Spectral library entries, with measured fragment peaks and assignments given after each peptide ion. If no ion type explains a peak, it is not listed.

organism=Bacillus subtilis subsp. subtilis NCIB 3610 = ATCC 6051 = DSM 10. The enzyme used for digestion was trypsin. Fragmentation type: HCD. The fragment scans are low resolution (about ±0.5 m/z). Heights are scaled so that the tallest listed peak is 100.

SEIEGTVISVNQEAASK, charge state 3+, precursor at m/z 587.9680
217.12 75 b2
234.14 29 y2
305.26 21 y3
312.16 15 b3-H2O
330.15 23 b3
374.17 17 y7++
376.19 37 y4
449.89 14 b9-H2O++
505.26 36 y5
599.22 45 b6-H2O
616.29 14 y6-NH3
617.23 20 b6
633.25 25 y6
716.34 20 b7
747.27 100 y7
748.29 33 y7 isotope
829.33 14 b8 or y8-NH3
846.36 36 y8
933.37 89 y9
934.46 40 y9 isotope
1046.48 22 y10
Estimated probability: 99%

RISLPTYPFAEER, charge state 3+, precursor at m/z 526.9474
284.14 12 b5++
304.19 19 y2
357.16 13 b3
374.67 69 y6++
470.22 33 b4
504.22 39 y4
574.07 19 b10++
651.40 77 y5
668.35 69 b6
669.33 13 b6 isotope
748.27 100 y6
749.27 28 y6 isotope
831.49 32 b7
832.59 14 b7 isotope
Estimated probability: 99%